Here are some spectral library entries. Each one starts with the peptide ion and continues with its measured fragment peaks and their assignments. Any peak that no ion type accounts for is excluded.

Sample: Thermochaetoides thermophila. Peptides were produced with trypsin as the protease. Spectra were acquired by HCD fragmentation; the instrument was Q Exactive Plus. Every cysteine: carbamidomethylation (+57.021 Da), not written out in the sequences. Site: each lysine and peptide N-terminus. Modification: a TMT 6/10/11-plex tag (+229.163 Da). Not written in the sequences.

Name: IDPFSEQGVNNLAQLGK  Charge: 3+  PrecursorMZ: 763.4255
(120.080, 50) <immonium F>
(200.102, 44) <int AQ>
(200.138, 35) <int NL-CO>
(228.133, 45) <int NL>
(229.092, 105) <int NN>
(230.169, 124) <intact tag>
(342.176, 103) <int NNL>
(343.253, 56) <b1+>
(376.274, 170) <y1+>
(433.296, 999) <y2+>
(458.280, 367) <b2+>
(546.380, 536) <y3+>
(555.334, 41) <b3+>
(656.429, 38) <y4-H2O+>
(657.412, 124) <y4-NH3+>
(674.440, 491) <y4+>
(702.401, 316) <b4+>
(728.450, 33) <y5-NH3+>
(745.475, 783) <y5+>
(771.422, 102) <b5-H2O+>
(789.433, 183) <b5+>
(858.560, 117) <y6+>
(890.481, 56) <a6+>
(900.468, 52) <b6-H2O+>
(918.475, 317) <b6+>
(972.602, 82) <y7+>
(1028.522, 27) <b7-H2O+>
(1046.532, 301) <b7+>
(1069.616, 35) <y8-NH3+>
(1085.540, 44) <b8-H2O+>
(1086.525, 50) <b8-NH3+>
(1086.645, 112) <y8+>
(1103.553, 362) <b8+>
(1174.629, 69) <a9+>
(1185.602, 29) <b9-NH3+>
(1202.622, 255) <b9+>
(1316.665, 97) <b10+>
(1430.700, 84) <b11+>
Probability correct: 99%

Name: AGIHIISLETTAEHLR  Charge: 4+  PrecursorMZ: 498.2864
(110.071, 571) <immonium H>
(173.128, 234) <int IS-CO>
(175.118, 165) <y1+>
(201.123, 144) <int IS>
(213.134, 124) <y3++>
(230.169, 39) <intact tag>
(243.133, 46) <int LE>
(251.149, 33) <int IH>
(268.650, 44) <y4-H2O++>
(288.202, 166) <y2+>
(296.196, 68) <int IIS-H2O>
(304.688, 999) <b4++>
(313.174, 99) <y5++>
(314.207, 39) <int IIS>
(330.164, 48) <int SLE>
(358.228, 112) <b2+>
(361.230, 426) <b5++>
(363.697, 77) <y6++>
(408.233, 33) <y3-NH3+>
(414.222, 37) <y7++>
(417.773, 232) <b6++>
(425.260, 381) <y3+>
(443.317, 177) <a3+>
(452.283, 518) <b7-H2O++>
(461.288, 409) <b7++>
(471.311, 861) <b3+>
(508.825, 228) <b8-H2O++>
(517.830, 48) <b8++>
(535.286, 38) <y9++>
(536.291, 49) <y4-H2O+>
(554.303, 416) <y4+>
(578.799, 76) <y10++>
(580.375, 84) <a4+>
(582.351, 204) <b9++>
(608.370, 604) <b4+>
(623.870, 129) <b10-H2O++>
(625.340, 622) <y5+>
(635.342, 38) <y11++>
(708.374, 35) <y6-H2O+>
(721.454, 151) <b5+>
(726.388, 433) <y6+>
(809.424, 36) <y7-H2O+>
(827.435, 419) <y7+>
(834.539, 69) <b6+>
(938.467, 89) <y8-H2O+>
(956.478, 285) <y8+>
(1069.559, 76) <y9+>
(1156.592, 164) <y10+>
Probability correct: 99%

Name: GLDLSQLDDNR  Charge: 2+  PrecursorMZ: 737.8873
(175.118, 174) <y1+>
(216.098, 30) <int SQ>
(230.170, 303) <intact tag>
(272.135, 169) <y2-NH3+>
(287.190, 80) <b1+>
(289.161, 999) <y2+>
(372.279, 75) <a2+>
(400.274, 82) <b2+>
(404.187, 325) <y3+>
(515.301, 585) <b3+>
(628.385, 197) <b4+>
(697.406, 40) <b5-H2O+>
(715.418, 166) <b5+>
(728.884, 142) <precursor-H2O++>
(729.373, 189) <precursor-NH3++>
(815.480, 64) <a6+>
(825.464, 36) <b6-H2O+>
(843.475, 230) <b6+>
(847.387, 90) <y7+>
(956.562, 98) <b7+>
(960.472, 450) <y8+>
(1071.586, 327) <b8+>
(1075.501, 108) <y9+>
(1186.613, 563) <b9+>
Probability correct: 99%

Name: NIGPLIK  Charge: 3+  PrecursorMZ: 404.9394
(155.081, 14) <int GP>
(183.149, 70) <int PL-CO>
(211.143, 26) <int PL>
(230.170, 118) <intact tag>
(316.217, 44) <a1+>
(344.212, 358) <b1+>
(359.249, 15) <y1-NH3+>
(376.275, 636) <y1+>
(429.301, 103) <a2+>
(457.296, 243) <b2+>
(486.323, 19) <a3+>
(489.359, 558) <y2+>
(514.317, 999) <b3+>
(602.443, 183) <y3+>
(611.370, 40) <b4+>
(696.459, 138) <a5+>
(699.495, 48) <y4+>
(724.454, 129) <b5+>
Probability correct: 99%